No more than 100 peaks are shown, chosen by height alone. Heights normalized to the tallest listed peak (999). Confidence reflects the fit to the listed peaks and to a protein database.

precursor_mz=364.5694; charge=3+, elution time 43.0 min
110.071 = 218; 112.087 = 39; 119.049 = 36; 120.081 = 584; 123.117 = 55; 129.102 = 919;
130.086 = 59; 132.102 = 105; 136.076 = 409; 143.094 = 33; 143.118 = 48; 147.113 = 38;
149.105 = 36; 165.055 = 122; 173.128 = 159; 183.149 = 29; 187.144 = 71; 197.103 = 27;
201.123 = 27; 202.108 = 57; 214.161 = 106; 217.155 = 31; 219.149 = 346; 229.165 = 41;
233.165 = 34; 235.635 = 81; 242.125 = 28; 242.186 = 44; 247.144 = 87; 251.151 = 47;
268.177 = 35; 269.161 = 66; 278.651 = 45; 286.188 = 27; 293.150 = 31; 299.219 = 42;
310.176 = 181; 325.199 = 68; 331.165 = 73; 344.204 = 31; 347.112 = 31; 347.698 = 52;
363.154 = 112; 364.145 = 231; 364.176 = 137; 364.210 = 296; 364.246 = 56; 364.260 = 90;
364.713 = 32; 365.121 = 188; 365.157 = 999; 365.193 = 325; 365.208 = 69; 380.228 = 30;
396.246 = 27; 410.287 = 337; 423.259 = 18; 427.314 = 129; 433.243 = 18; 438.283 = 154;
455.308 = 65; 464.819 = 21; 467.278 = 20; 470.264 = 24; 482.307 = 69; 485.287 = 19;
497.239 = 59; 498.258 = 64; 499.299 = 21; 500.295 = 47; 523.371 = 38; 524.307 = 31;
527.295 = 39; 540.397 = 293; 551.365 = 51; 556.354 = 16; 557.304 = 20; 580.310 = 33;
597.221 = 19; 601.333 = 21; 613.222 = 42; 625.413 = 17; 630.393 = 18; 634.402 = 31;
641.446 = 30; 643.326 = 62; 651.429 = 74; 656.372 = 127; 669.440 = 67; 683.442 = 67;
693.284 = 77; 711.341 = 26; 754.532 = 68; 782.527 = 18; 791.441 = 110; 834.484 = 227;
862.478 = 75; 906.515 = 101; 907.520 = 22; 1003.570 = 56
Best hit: KRGILTLKY (confidence 99%)
Modifications: none
Chemical formula: C51H90N14O12
Calculated monoisotopic mass: 1090.6863 Da
Precursor error: +0.1 ppm
Share of listed intensity explained: 15%
Measured neutral mass: 1090.686 Da
Peak annotations: y2 310.176 | y3 423.259 | y4 524.307 | y8(2+) 482.307 | b4 455.308 | b6 669.440 | b7 782.527 | y2-NH3 293.150 | b2-NH3 268.177 | b3-NH3 325.199 | b4-NH3 438.283 | b5-NH3 551.365 | b6-H2O 651.429 | a4 427.314 | a6 641.446 | a7 754.532 | imm(R-NH3) 112.087 | imm(Y) 136.076

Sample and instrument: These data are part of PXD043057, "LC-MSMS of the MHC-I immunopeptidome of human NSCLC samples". The biological source of the sample is Homo sapiens. Sample details: material: lung tumor tissue; clinical group: non-small cell lung carcinoma; extract: MHC class I immunoprecipitation (W6/32), eluted peptides. These are peptides measured without any protease digest. Measured on orbitrap.